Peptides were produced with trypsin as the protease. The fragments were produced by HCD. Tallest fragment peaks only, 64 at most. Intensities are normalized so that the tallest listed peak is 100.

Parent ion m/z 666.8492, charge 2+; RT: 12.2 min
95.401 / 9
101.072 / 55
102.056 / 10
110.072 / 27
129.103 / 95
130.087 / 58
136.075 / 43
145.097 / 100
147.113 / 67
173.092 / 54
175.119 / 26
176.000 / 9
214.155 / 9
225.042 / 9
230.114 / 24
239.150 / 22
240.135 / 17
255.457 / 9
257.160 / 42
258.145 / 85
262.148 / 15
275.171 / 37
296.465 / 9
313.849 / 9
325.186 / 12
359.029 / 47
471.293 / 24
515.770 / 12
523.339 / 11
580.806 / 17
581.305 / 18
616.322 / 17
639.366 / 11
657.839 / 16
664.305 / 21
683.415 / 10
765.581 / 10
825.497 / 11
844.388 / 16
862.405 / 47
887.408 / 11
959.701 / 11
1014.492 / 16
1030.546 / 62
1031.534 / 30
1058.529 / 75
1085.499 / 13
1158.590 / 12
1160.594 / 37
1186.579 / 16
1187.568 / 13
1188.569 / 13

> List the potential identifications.
TAGYDRPTPVQK (very strong)

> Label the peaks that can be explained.
* 147.113 = y1
* 275.171 = y2
* 471.293 = y4
* 825.497 = y7
* 1160.594 = y10
* 580.806 = y10++
* 616.322 = y11++
* 173.092 = b2
* 230.114 = b3
* 664.305 = b6
* 862.405 = b8
* 1058.529 = b10
* 1186.579 = b11
* 129.103 = y1-H2O
* 130.087 = y1-NH3
* 257.160 = y2-H2O
* 258.145 = y2-NH3
* 844.388 = b8-H2O
* 145.097 = a2
* 1158.590 = a11
* 657.839 = p-H2O++
* 325.186 = internal PVQ
* 101.072 = imm Q
* 136.075 = imm Y
* 581.305 = y10++ isotope